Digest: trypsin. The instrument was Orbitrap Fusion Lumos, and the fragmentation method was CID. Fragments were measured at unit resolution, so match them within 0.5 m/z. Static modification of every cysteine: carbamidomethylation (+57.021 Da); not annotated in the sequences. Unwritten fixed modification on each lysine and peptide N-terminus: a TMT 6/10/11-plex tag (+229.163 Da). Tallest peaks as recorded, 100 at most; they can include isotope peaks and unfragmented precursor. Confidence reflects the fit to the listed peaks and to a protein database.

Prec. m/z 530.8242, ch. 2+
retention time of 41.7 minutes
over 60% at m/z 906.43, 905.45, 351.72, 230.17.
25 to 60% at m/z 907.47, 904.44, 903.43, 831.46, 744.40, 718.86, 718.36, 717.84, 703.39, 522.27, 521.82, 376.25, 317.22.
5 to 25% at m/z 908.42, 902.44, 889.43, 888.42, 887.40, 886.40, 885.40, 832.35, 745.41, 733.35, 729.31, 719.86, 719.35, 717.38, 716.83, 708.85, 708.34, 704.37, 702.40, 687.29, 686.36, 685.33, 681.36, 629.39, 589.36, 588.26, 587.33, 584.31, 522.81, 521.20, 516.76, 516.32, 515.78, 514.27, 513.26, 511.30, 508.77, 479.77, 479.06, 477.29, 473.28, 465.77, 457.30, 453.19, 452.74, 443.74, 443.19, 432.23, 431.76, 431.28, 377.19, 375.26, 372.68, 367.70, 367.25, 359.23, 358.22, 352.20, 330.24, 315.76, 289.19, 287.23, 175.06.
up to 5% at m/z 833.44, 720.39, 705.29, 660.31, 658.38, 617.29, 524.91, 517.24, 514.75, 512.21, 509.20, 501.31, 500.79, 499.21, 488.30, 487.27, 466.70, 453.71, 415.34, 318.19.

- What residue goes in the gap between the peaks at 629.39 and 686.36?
  The spacing of 56.97 matches glycine (G), whose residue mass is 57.02.

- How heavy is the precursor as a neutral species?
  1059.634 Da, found by subtracting 1.00728 from the m/z and multiplying the difference by 2.

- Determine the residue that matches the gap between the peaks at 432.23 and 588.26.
  Taking the difference yields 156.03, in agreement with arginine (R), residue mass 156.10.

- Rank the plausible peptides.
  SGVRGLSR
Estimated probability: 0.98

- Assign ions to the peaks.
  - 175.06: y_1+
- 289.19: a_1+
- 317.22: b_1+
- 358.22: y_3-NH3+
- 375.26: y_3+
- 432.23: y_4+
- 473.28: b_3+
- 521.82: precursor-H2O++
- 588.26: y_5+
- 629.39: b_4+
- 686.36: b_5+
- 744.40: y_7+
- 745.41: y_7+ M+1
- 886.40: b_7+
- 887.40: b_7+ M+1

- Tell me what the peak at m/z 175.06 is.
  What appears at m/z 175.06 is y_1+, namely the last residue (R), charge 1+.

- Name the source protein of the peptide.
  Succinate dehydrogenase [ubiquinone] flavoprotein subunit, mitochondrial (SDHA, P31040, Homo sapiens), residues 2 to 9.

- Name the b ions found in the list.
  b1, b3, b4, b5 and b7.